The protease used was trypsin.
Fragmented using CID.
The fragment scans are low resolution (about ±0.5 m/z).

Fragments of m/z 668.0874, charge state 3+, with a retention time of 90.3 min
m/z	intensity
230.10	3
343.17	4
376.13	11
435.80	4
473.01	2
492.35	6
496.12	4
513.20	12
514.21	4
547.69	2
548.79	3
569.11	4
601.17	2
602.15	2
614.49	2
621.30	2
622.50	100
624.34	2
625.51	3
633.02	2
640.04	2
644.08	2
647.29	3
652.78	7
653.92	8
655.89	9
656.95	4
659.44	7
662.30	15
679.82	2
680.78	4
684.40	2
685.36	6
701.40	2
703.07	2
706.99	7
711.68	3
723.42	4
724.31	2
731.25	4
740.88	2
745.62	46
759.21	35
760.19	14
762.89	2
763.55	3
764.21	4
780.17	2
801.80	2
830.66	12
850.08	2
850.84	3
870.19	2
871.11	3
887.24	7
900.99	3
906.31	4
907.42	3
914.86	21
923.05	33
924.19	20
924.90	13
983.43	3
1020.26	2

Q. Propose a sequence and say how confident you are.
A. [TMT6plex]-LTLSDFLIK[TMT6plex]PIQR [0.99]

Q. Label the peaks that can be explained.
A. y8^2+ = 622.50; b9^2+ = 745.62; b5 = 759.21; b12^2+ = 914.86; precursor-H2O^3+ = 662.30; b5 13C = 760.19; y12^2+ = 830.66; y4 = 513.20; y6^2+ = 492.35; b6 = 906.31; b1 = 343.17; y4 13C = 514.21; y10^2+ = 723.42; y7^2+ = 548.79; b6 13C = 907.42; y6 = 983.43; y9^2+ = 679.82